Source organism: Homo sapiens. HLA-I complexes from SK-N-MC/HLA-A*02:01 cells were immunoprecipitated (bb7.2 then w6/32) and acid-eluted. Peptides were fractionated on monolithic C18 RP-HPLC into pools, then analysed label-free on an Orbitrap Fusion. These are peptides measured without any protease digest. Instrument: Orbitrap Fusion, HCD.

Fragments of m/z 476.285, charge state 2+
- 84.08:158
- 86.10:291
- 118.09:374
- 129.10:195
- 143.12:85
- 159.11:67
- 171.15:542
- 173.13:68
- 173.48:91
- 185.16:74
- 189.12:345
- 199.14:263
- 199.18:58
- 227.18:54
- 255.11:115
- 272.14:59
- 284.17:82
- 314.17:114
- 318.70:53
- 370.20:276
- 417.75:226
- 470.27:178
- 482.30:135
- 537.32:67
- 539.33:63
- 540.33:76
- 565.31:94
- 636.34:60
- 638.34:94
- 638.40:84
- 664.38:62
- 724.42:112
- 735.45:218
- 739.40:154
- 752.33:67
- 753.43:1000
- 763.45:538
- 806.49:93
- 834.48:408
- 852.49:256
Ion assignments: 118.09 y(1) | 171.15 a(2) | 189.12 y(2) | 199.14 b(2) | 272.14 internal DR | 284.17 b(5) 2+ | 314.17 b(3) | 417.75 b(8) 2+ | 470.27 b(4) | 482.30 y(5) | 638.40 y(6) | 664.38 b(6) | 735.45 a(7) | 753.43 y(7) | 763.45 b(7) | 806.49 a(8) | 834.48 b(8) | 852.49 y(8)
Best hit: VVDRPPVAV (prob. 99%)
Modifications: none; Formula: C43H74N12O12; Calculated mass: 950.5549 Da; Bonds covered: 8 of 8; Source protein: DBF4-type zinc finger-containing protein 2 (ZDBF2, Q9HCK1); Taxon: Homo sapiens; Observed mass: 950.555 Da; Residues the ladder does not order: none